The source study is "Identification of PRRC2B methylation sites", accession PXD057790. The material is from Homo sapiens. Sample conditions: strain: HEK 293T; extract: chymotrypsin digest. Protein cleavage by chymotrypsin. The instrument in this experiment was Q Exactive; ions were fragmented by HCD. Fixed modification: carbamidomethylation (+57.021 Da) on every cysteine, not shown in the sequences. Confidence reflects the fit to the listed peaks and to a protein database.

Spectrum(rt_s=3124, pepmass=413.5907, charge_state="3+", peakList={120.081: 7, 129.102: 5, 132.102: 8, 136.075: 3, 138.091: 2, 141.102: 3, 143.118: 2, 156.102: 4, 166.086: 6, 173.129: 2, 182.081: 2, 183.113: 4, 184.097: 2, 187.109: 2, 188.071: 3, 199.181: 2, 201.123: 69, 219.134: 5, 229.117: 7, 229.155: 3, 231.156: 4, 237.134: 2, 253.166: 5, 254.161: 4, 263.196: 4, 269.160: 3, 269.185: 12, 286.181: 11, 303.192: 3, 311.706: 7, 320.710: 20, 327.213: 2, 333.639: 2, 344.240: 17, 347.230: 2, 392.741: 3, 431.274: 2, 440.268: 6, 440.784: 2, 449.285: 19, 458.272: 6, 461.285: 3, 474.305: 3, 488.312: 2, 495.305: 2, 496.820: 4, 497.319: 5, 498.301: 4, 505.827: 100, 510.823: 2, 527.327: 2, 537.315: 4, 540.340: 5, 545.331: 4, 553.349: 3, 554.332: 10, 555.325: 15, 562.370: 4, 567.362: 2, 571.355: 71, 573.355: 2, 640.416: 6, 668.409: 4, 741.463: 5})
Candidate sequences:
#1 DLLRGLPRVSL (confidence 99%)
Modifications: none
Molecular formula: C55H99N17O15
Theoretical neutral mass: 1237.7507 Da
Mass error: -0.3 ppm
Matched intensity: 70%
Bonds covered: 10 of 10
Taxon: Homo sapiens
Measured neutral mass: 1237.750 Da
Order not shown by the fragments: none
What each peak is:
132.10  y1
187.11  int VS
201.12  a2
219.13  y2
229.12  b2
254.16  int PR
269.16  b5-H2O++
286.18  y5++
327.21  int LRG
449.29  y8++
461.29  b8++
474.31  y4
496.82  y9-H2O++
497.32  y9-NH3++
498.30  b4
505.83  y9++
510.82  b9++
527.33  a5
537.32  b5-H2O
545.33  b10-H2O++
553.35  y5-H2O
554.33  b10++
555.33  b5
562.37  y10++
571.36  y5
640.42  a6
668.41  b6
741.46  y7